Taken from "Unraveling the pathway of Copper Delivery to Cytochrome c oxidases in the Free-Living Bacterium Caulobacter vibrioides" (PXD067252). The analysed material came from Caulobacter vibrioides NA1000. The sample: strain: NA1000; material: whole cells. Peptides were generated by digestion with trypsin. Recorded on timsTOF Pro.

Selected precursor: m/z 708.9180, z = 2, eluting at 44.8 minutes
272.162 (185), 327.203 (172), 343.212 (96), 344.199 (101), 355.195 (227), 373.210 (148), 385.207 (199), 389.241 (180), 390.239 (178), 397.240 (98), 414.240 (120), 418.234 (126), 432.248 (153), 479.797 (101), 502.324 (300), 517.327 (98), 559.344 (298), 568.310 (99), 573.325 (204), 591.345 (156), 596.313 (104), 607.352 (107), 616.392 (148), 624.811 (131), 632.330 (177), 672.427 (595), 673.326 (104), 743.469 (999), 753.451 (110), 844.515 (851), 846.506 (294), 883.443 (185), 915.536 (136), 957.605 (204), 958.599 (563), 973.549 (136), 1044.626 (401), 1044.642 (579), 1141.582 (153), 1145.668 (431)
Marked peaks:
y3 +ELK	389.24
y4 +L	502.32
y5 +G	559.34
y6 +I	672.43
y7 +A	743.47
y8 +T	844.52
y9 +L	957.61
y10 +S	1044.63
y11 +T	1145.67
b3 +SAL	272.16
b4 +T	373.21
b6 +SL	573.33
y8-NH3 2+	414.24
b4-H2O	355.20
Likeliest peptide: SALTSLTAIGLELK
Conf.: 99%
Alternative assignments: none
Mass error: -1.5 ppm; Cleavages seen: 9 of 13; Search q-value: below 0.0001; Protein's organism: Caulobacter vibrioides; Observed mass: 1415.821 Da